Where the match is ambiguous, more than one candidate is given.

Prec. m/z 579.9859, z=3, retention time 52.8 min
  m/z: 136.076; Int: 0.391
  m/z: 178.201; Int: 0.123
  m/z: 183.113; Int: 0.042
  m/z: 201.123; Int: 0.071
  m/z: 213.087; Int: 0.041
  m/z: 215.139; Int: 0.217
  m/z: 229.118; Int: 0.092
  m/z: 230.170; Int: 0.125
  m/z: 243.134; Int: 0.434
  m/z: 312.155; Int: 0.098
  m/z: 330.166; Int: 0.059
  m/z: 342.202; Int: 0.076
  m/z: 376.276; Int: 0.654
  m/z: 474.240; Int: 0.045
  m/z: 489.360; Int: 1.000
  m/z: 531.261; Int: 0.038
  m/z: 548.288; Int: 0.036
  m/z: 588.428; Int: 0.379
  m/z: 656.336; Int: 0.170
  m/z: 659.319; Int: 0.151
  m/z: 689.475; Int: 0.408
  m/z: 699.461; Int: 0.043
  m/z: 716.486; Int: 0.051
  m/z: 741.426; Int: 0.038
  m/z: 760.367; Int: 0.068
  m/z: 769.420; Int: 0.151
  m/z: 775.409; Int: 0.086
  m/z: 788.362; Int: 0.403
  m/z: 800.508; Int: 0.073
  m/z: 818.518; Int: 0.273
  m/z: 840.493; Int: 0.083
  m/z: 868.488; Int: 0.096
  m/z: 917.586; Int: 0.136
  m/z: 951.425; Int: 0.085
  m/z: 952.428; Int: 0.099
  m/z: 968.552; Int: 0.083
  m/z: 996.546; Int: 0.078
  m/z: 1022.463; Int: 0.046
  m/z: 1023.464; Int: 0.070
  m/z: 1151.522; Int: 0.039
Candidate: (+229.16)-EDGQEYAQVIK(+229.16)
Estimated probability: 99%
Molecular formula: C71[13C]8H126N16[15N]2O25 | Explained intensity: 54% | Bond coverage: 9 of 10 | Observed mass: 1736.936 Da
Peak annotations: immonium Y (136.076), cleaved tag (230.170), y1 (376.276), b2 (474.240), y2 (489.360), b3 (531.261), y3 (588.428), b4 (659.319), y4-17 (699.461), y4 (716.486), a5 (760.367), b5 (788.362), b6 (951.425), b6 M+1 (952.428), b7 (1022.463)

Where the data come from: Derived from Mus musculus. Protease used: trypsin. Data were collected with HCD fragmentation on Orbitrap Fusion Lumos.